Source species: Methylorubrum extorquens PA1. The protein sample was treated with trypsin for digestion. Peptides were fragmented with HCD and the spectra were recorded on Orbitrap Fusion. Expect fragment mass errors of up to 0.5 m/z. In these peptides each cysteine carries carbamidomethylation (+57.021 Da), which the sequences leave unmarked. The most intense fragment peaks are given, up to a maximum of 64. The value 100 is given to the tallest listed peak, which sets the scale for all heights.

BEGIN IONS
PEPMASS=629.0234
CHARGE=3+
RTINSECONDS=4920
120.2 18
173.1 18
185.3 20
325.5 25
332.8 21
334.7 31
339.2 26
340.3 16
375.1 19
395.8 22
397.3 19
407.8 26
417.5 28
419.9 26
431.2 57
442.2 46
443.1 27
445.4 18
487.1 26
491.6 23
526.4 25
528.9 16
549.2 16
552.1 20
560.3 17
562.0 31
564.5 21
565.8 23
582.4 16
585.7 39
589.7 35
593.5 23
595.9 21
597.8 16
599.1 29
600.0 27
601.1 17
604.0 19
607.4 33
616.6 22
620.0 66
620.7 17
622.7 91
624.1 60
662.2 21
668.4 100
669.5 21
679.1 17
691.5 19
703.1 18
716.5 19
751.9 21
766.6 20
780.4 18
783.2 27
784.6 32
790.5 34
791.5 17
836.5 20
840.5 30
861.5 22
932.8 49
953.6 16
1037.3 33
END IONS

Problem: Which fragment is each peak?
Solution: 668.4: y6, 431.2: b10++, 932.8: b11, 442.2: y4, 790.5: b9, 334.7: y6++, 840.5: y8, 861.5: b10, 669.5: y6 M+1, 552.1: b13++, 691.5: b8, 173.1: y3++, 791.5: b9 M+1, 597.8: y12++, 953.6: y9

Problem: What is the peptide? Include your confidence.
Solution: LPAALGPAVAALGDPEPAVR [almost certain]

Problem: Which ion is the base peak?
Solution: m/z 668.4 = y6; the last 6 residues (PEPAVR), charge 1+.